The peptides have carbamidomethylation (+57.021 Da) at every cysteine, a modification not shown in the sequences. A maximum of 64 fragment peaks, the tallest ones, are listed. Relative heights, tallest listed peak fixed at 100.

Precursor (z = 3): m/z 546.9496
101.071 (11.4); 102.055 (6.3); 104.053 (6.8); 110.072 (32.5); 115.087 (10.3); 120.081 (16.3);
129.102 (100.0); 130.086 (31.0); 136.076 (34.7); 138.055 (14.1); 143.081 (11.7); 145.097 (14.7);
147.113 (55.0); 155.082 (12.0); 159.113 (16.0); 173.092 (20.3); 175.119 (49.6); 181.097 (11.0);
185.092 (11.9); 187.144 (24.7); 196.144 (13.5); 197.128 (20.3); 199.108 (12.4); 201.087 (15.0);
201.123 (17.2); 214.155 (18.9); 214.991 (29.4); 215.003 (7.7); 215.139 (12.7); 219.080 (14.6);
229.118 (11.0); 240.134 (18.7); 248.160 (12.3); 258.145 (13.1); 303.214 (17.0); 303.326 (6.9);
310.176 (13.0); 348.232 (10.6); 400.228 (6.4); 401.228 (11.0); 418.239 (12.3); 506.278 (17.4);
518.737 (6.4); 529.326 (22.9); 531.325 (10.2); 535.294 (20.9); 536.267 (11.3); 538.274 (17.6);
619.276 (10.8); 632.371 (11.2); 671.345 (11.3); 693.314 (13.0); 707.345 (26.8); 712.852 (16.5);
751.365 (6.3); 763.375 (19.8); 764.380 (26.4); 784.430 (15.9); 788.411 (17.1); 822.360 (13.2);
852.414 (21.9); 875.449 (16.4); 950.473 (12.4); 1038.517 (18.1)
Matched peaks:
147.113,y1
303.214,y2
418.239,y3
531.325,y4
632.371,y5
875.449,y7
1038.517,y8
712.852,y11++
763.375,y12++
215.139,b2
764.380,b6
129.102,y1-H2O
130.086,y1-NH3
400.228,y3-H2O
197.128,b2-H2O
187.144,a2
102.055,Imm-E
136.076,Imm-Y
Proposed sequence: LTEEKYENTIDRK
Match probability: 99%
Modifications: none
Theoretical neutral mass: 1637.8261 Da
Precursor mass error: +0.6 ppm
Cleavages seen: 9 of 12
Neutral mass: 1637.827 Da
Residues whose order the peaks leave open: E3-K5, E7-N8

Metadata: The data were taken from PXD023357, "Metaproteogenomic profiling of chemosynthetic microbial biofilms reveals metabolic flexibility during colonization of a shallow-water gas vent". Experimental condition: organism: microbial mat metagenome (Epsilon- and Gammaproteobacteria); material: filamentous microbial biofilm; setting: shallow-water marine gas vent, about 3 m depth; extract: total protein, Laemmli buffer and urea, in-gel trypsin digest; method: label-free nanoLC-MS/MS, C18, Q Exactive HF, data-dependent acquisition. Proteins were cut into peptides with trypsin.